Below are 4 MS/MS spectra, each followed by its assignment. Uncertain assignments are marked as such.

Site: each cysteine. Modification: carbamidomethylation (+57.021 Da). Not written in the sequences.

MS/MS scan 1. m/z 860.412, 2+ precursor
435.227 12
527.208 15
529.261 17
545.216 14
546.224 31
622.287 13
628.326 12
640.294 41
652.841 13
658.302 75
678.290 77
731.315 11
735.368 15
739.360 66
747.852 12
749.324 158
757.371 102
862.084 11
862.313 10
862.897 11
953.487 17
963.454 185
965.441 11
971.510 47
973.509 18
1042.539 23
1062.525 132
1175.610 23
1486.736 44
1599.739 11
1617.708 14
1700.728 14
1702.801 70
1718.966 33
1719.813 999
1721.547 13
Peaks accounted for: b5-H2O+ (527.208); b5+ (545.216); b6-H2O+ (640.294); b6+ (658.302); y5+ (678.290); y6-H2O+ (731.315); b7-H2O+ (739.360); y6+ (749.324); b7+ (757.371); b8-H2O+ (953.487); y7+ (963.454); b8+ (971.510); b9+ (1042.539); y8+ (1062.525); y9+ (1175.610); precursor+ (1719.813)
Sequence: EAESQLVK[+86.0368]ADEMQR [tentative, 40%]

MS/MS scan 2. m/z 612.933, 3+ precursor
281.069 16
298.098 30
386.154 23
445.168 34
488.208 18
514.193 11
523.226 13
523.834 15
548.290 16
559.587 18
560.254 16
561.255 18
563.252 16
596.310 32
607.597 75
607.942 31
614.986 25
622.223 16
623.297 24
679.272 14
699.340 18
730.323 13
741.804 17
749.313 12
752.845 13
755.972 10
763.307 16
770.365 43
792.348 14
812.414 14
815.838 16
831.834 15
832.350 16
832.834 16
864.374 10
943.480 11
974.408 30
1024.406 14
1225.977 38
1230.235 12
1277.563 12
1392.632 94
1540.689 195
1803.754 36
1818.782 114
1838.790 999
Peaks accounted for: b2+ (298.098); b3+ (445.168); y7++ (523.226); y12+++ (559.587); y4+ (596.310); b5+ (679.272); b11++ (763.307); y11++ (770.365); b6+ (792.348); b12++ (831.834); y6+ (974.408); y10+ (1392.632)
Sequence: CHFFSLACW[+31.9898]FHHR [tentative, 40%]

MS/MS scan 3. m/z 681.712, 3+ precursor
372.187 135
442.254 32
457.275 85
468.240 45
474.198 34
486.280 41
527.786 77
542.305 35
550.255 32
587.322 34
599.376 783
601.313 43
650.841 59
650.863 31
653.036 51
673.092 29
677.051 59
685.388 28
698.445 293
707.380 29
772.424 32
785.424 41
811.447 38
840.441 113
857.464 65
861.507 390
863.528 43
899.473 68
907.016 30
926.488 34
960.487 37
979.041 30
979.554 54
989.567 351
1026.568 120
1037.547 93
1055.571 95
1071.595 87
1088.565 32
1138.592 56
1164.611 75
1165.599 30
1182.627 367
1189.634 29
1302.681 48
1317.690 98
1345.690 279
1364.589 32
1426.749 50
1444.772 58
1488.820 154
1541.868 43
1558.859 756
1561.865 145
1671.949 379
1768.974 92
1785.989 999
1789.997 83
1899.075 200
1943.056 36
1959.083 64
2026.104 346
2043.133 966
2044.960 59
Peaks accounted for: b4+ (372.187); b5-NH3+ (468.240); y8-H2O++ (486.280); b9++ (527.786); y5+ (599.376); y6+ (698.445); b8+ (840.441); y7+ (861.507); y8+ (989.567); b9-NH3+ (1037.547); b10-H2O+ (1164.611); b10-NH3+ (1165.599); b10+ (1182.627); a11+ (1317.690); b11+ (1345.690); b12-H2O+ (1426.749); y12+ (1558.859); y13+ (1671.949); y14-NH3+ (1768.974); y14+ (1785.989); y15+ (1899.075); precursor+ (2043.133)
Sequence: SGLNIAHFK[+86.0368]QYVPIIEK [good, 90%]
Elemental formula: C96H151N23O26
Monoisotopic mass: 2042.1201 Da
Bonds covered: 9 of 16
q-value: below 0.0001

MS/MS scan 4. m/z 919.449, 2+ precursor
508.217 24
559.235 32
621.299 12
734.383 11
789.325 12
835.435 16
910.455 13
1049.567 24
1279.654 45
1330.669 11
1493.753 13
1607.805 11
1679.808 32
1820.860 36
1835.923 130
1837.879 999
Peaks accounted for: y4+ (508.217); b6+ (559.235); y5+ (621.299); y6+ (734.383); b8+ (789.325); y7+ (835.435); precursor-H2O++ (910.455); y8+ (1049.567); y10+ (1279.654); b12+ (1330.669); y12+ (1493.753); y14+ (1679.808); precursor+ (1837.879)
Sequence: SAGEDVTEK[+86.0368]TLLSNCK [good, 90%]
Elemental formula: C75H128N20O31S
Monoisotopic mass: 1836.8775 Da
Bonds covered: 8 of 15
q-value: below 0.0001

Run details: Taxon: Mus musculus. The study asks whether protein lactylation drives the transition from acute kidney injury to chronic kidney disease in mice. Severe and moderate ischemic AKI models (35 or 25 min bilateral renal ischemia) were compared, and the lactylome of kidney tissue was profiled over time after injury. Peptides were generated by digestion with trypsin. Spectrometer: timsTOF Pro. Peaks come from MaxQuant's processed lists, in which most multiply charged fragments are given as 1+.